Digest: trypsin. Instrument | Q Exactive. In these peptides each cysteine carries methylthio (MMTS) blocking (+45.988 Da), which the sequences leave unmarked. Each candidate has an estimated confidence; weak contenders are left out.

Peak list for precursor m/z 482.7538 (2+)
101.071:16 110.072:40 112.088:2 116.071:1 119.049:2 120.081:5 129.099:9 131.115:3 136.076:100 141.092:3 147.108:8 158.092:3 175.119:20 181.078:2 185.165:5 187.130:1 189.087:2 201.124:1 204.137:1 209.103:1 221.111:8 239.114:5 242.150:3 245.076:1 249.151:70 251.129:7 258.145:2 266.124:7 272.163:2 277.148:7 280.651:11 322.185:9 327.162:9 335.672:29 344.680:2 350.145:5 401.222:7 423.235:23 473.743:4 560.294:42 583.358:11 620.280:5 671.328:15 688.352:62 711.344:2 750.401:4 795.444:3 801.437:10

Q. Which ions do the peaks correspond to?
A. y1 +R (175.119), y2 +F (322.185), y3 +T (423.235), y4 +H (560.294), y4^2 (280.651), y5 +Q (688.352), y5^2 (344.680), y6 +I (801.437), y6^2 (401.222), y1-17 (158.092), y5-17 (671.328), y5-18^2 (335.672), internal HT (239.114), internal IQ (242.150), internal QH (266.124), Q immonium (101.071), H immonium (110.072), R-17 immonium (112.088), F immonium (120.081), Y immonium (136.076)

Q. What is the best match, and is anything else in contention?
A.
#1 YIQHTFR [almost certain, 99%]

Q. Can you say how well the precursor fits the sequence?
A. Expected m/z 482.7536; deviation +0.4 ppm.

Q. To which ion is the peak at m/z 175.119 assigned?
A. m/z 175.119 is labelled y1, which refers to the last residue (R), charge 1+.

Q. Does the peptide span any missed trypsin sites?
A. Zero.

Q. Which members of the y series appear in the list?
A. y1, y2, y3, y4, y5 and y6.